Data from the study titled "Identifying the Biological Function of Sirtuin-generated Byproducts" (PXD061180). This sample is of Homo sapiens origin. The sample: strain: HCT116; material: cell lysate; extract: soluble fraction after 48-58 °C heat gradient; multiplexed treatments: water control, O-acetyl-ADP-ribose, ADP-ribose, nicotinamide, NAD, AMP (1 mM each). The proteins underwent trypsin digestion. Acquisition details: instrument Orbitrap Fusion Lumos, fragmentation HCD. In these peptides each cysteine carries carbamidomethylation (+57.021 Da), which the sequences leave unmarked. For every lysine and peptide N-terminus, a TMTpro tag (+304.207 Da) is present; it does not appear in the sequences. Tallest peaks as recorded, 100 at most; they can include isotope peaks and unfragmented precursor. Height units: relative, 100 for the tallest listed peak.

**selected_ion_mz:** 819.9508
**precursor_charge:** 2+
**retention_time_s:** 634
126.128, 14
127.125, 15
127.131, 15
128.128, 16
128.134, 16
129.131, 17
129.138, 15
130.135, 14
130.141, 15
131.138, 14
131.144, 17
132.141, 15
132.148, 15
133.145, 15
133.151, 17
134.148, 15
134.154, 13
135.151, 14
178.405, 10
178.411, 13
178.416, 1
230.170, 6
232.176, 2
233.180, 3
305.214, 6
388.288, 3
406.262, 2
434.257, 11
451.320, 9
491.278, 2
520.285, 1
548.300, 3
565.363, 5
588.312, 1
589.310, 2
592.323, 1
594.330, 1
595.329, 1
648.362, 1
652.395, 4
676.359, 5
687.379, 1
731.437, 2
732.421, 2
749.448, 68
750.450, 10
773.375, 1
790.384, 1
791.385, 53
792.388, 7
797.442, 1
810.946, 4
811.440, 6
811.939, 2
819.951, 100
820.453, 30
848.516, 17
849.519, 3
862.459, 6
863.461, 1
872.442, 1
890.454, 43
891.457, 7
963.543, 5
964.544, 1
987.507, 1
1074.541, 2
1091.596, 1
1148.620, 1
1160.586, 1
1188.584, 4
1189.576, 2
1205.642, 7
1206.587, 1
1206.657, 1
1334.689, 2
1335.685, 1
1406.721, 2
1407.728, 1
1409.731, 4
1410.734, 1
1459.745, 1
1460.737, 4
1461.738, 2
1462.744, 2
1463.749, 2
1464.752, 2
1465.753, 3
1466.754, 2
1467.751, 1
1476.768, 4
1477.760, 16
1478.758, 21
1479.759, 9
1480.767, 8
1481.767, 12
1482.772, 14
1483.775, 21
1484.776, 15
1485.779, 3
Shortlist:
- EGGQDVPSNK | 0.99
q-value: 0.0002; Organism: Homo sapiens; Observed mass: 1637.887 Da; Residues the ladder does not order: none
Marked peaks:
  126.128 reporter
  127.125 reporter
  127.131 reporter
  128.128 reporter
  128.134 reporter
  129.131 reporter
  129.138 reporter
  130.135 reporter
  130.141 reporter
  131.138 reporter
  131.144 reporter
  132.141 reporter
  132.148 reporter
  133.145 reporter
  133.151 reporter
  134.148 reporter
  134.154 reporter
  135.151 reporter
  305.214 whole tag
  406.262 a1
  434.257 b1
  451.320 y1
  491.278 b2
  548.300 b3
  565.363 y2
  648.362 a4
  652.395 y3
  676.359 b4
  731.437 y4-H2O
  732.421 y4-NH3
  749.448 y4
  750.450 y4 isotope
  773.375 b5-H2O
  791.385 b5
  792.388 b5 isotope
  810.946 precursor-H2O 2+
  811.440 precursor-NH3 2+
  811.939 precursor-NH3 2+ isotope
  819.951 precursor 2+
  820.453 precursor 2+ isotope
  848.516 y5
  849.519 y5 isotope
  862.459 a6
  863.461 a6 isotope
  872.442 b6-H2O
  890.454 b6
  891.457 b6 isotope
  963.543 y6
  964.544 y6 isotope
  987.507 b7
  1074.541 b8
  1091.596 y7
  1148.620 y8
  1160.586 a9
  1188.584 b9
  1205.642 y9